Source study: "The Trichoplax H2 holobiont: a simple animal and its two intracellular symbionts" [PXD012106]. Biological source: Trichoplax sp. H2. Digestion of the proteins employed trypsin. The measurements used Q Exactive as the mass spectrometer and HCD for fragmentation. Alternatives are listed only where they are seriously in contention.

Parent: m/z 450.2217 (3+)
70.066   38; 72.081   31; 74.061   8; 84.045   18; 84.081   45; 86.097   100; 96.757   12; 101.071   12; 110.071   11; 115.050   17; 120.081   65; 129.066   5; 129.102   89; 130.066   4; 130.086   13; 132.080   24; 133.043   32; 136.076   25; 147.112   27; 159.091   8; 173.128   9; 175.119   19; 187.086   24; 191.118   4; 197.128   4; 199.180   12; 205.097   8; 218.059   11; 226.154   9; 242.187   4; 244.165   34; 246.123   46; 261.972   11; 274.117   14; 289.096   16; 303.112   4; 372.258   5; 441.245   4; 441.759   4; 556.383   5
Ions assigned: 70.07 -> imm. P | 74.06 -> y1^2 | 84.08 -> imm. K-17 | 86.10 -> imm. L/I | 129.10 -> y1-18 | 130.09 -> y1-17 | 133.04 -> imm. C(cam) | 147.11 -> y1 | 159.09 -> imm. W | 226.15 -> y2-18 | 244.17 -> y2 | 246.12 -> a2 | 274.12 -> b2 | 289.10 -> internal C[+57.0215]GA | 303.11 -> internal AC[+57.0215]A | 372.26 -> y3 | 556.38 -> y5
Peptide: SWC[+57.0215]GAC[+57.0215]AALKPK (prob. 90%)
Modifications: carbamidomethylation on C3 and carbamidomethylation on C6
Formula: C58H93N17O16S2
Calculated mass: 1347.6428 Da
Error: +0.4 ppm
Matched intensity: 59%
Backbone bonds with an ion: 5 of 11
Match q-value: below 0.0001
Protein: Thioredoxin domain-containing protein 12 (TRIADDRAFT_59397, B3S4Y8)
Protein positions: 21-32
Observed mass: 1347.643 Da